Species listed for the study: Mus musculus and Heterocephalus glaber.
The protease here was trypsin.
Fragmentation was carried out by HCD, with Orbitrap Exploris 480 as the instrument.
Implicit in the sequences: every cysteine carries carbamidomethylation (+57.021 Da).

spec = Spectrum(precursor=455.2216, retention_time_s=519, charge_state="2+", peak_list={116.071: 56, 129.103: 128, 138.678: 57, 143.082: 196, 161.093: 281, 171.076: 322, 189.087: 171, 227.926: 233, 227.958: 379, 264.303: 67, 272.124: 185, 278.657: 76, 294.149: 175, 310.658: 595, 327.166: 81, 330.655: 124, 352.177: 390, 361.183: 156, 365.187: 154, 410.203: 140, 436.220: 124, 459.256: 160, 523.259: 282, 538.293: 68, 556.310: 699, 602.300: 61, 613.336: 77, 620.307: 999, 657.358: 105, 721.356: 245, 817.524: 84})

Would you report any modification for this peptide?
Yes, oxidation on M8.

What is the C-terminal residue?
That is lysine (K).

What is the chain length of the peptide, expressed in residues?
Its length is 9 residues.

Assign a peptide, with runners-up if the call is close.
  TSTPSAAM(+15.99)K | almost certain

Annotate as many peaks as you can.
mz,ion
294.149,y2
365.187,y3
436.220,y4
523.259,y5
620.307,y6
310.658,y6 2+
721.356,y7
361.183,y7 2+
189.087,b2
129.103,y1-H2O
459.256,y5-CH4SO
556.310,y6-CH4SO
602.300,y6-H2O
278.657,y6-CH4SO 2+
657.358,y7-CH4SO
352.177,y7-H2O 2+
171.076,b2-H2O
272.124,b3-H2O
161.093,a2
143.082,AA internal
327.166,PSAA internal

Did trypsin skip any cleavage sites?
Zero missed sites.

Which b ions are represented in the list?
b2.

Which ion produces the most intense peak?
The peak at m/z 620.307 comes from y6, that is, the last 6 residues (PSAAMK), charge 1+.